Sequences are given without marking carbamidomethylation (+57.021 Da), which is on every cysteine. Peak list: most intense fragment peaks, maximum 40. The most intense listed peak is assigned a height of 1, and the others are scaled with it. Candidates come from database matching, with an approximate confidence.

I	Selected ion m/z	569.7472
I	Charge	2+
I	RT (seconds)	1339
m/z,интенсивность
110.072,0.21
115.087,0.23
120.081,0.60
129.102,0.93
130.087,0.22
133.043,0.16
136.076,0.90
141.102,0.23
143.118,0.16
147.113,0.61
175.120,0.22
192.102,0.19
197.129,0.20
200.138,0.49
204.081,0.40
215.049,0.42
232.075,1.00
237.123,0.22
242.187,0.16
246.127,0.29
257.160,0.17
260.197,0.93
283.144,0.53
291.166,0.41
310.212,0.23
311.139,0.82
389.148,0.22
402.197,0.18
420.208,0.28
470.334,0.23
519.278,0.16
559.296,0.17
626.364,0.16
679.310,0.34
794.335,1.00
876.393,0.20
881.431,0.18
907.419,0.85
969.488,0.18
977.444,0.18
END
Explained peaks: 794.335 (y(7)), 232.075 (b(2)), 129.102 (y(1)-18), 907.419 (y(8)), 147.113 (y(1)), 291.166 (y(3)), 204.081 (a(2)), 679.310 (y(6)), 420.208 (y(4)), 130.087 (y(1)-17), 389.148 (int(CID)), 402.197 (y(4)-18), 133.043 (imm. C(cam)), 519.278 (y(5))
What it could be:
- ACIDCVESGK - very strong, 99%
PTMs: only the fixed ones; Formula: C44H75N13O18S2; Calculated mass: 1137.4794 Da; Precursor error: +0.4 ppm; Share of listed intensity explained: 44%

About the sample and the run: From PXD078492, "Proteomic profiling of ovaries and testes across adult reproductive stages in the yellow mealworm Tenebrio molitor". The sample under study is from Tenebrio molitor. Sample conditions: material: ovary; time: 1 days post-eclosion. Proteins were subjected to digestion with trypsin. Peptides were fragmented with HCD and the spectra were recorded on Q Exactive HF.